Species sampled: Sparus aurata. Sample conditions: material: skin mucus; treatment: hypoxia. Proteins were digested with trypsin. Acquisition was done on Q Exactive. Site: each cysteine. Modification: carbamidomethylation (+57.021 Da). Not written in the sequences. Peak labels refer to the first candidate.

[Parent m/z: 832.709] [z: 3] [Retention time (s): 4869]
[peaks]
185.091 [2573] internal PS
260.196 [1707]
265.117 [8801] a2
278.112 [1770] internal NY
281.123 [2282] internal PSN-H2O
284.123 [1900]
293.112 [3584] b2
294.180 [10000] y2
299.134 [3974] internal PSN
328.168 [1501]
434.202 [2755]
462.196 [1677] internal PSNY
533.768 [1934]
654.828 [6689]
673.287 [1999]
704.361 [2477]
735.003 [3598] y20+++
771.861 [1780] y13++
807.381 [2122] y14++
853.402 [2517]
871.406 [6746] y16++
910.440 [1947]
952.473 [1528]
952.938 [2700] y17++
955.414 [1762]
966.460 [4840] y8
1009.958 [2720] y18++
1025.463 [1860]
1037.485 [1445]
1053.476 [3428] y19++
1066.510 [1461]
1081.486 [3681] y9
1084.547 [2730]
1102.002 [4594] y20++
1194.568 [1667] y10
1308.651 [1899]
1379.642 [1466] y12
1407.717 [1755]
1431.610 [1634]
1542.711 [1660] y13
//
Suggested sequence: YEPSNYGAAYNAIDGNRETDFK selected as M+1 (very likely)
Modifications: none; Calculated monoisotopic mass: 2494.1037 Da; Intensity explained: 65%